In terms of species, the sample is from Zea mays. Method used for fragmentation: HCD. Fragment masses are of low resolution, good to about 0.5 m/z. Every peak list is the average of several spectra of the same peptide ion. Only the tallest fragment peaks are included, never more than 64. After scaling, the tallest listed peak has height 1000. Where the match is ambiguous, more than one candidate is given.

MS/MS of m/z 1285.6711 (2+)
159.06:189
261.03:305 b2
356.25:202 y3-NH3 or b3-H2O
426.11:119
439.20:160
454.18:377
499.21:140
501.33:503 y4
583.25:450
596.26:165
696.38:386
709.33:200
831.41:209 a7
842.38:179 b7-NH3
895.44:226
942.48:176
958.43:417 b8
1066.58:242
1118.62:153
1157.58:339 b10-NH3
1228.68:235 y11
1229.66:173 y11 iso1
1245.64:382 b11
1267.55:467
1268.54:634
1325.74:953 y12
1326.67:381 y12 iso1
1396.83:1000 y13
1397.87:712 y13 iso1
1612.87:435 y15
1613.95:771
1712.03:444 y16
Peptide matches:
1. YPLNEELVSEAPNINESAVQLIK, 90%
Mods: none; Calculated monoisotopic mass: 2569.3275 Da; Matched intensity: 59%; Bonds covered: 7 of 22; Taxon: Zea mays